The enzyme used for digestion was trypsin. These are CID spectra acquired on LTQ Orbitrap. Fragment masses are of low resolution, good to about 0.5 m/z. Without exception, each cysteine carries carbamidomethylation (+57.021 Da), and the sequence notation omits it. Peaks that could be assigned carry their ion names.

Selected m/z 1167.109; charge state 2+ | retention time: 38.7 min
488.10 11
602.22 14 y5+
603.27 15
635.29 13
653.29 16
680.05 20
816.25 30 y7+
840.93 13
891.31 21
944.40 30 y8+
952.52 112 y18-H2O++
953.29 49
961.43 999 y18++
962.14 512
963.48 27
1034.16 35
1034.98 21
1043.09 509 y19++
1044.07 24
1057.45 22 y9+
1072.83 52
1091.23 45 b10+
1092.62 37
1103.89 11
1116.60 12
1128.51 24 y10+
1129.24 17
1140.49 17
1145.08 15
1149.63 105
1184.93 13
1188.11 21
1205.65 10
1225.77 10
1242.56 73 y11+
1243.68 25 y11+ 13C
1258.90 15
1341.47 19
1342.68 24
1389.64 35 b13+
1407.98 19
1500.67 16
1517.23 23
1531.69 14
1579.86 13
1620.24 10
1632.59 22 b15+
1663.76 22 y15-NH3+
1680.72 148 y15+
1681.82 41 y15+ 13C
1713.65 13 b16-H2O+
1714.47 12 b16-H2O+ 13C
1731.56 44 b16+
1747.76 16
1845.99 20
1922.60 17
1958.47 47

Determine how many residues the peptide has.
It has 21 residues.

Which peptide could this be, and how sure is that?
TFYPGSPNQVNALQDVNLTVR
Certainty: firm, 99%
Competing matches: none in contention

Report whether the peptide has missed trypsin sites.
No.

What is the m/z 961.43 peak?
The peak at m/z 961.43 is assigned to y18++, which represents the last 18 residues (PGSPNQVNALQDVNLTVR), charge 2+.

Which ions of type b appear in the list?
b10, b13, b15 and b16.